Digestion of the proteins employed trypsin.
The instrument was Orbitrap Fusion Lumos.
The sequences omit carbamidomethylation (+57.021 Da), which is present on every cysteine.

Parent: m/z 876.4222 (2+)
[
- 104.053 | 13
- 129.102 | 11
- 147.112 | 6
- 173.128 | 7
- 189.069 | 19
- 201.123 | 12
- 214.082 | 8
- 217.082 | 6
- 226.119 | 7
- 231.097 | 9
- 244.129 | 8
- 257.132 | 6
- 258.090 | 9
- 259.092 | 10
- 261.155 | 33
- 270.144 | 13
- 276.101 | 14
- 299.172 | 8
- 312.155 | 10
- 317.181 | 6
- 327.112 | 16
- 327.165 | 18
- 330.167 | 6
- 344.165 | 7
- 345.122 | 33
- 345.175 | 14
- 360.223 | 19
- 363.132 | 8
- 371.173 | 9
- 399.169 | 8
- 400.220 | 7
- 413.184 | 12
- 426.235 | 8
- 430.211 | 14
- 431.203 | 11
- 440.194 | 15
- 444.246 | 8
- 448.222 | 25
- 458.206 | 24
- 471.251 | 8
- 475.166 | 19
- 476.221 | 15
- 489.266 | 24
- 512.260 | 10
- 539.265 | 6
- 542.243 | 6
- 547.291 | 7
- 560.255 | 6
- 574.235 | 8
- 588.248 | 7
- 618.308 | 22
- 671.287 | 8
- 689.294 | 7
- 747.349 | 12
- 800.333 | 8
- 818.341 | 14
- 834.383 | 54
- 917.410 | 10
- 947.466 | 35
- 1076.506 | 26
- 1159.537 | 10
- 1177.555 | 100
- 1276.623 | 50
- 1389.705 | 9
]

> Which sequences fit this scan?
1. M(ox)GSSVVVEISEEEVNK - very strong, 99%

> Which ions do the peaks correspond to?
834.38 y7, 947.47 y8, 261.16 y2, 1076.51 y9, 489.27 y4, 618.31 y5, 475.17 internal-SEEE, 360.22 y3, 104.05 imm(M), 747.35 y6, 129.10 y1-H2O, 312.16 internal-EIS-H2O, 471.25 y4-H2O, 244.13 y2-NH3, 330.17 internal-EIS, 147.11 y1

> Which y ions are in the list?
y1, y2, y3, y4, y5, y6, y7, y8 and y9.